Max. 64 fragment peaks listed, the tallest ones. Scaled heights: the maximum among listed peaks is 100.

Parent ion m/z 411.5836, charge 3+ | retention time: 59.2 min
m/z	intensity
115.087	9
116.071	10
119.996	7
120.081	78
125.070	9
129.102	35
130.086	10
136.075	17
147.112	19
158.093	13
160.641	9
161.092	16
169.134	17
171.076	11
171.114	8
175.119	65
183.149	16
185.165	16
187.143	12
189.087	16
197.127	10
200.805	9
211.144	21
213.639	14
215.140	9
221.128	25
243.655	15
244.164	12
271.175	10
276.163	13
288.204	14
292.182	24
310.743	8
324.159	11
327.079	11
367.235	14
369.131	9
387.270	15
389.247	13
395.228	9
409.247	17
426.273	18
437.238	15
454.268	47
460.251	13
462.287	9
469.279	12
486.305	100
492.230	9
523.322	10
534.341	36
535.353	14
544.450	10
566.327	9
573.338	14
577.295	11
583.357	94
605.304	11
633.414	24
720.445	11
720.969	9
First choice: DKPLPVPPTLR
Posterior probability: 0.98
PTMs: none
Elemental formula: C57H97N15O15
Share of listed intensity explained: 43%
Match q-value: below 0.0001
Observed mass: 1231.729 Da
Residues the ladder does not order: D1-L4
Peak labels: 175.119 y1, 288.204 y2, 389.247 y3, 486.305 y4, 243.655 y4^2, 583.357 y5, 292.182 y5^2, 454.268 b4, 276.163 b5^2, 158.093 y1-NH3, 271.175 y2-NH3, 469.279 y4-NH3, 566.327 y5-NH3, 324.159 b3-NH3, 437.238 b4-NH3, 426.273 a4, 395.228 internal VPPT, 409.247 internal PPTL

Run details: This sample is of Homo sapiens origin. Sample conditions: strain: OSU-CLL; material: cells; treatment: alkyne-tagged analog 19; time: 2 h; extract: click-chemistry biotin azide streptavidin pull-down, tryptic digest. Cleaved with trypsin. Spectra from Orbitrap Fusion Lumos, fragmentation method HCD.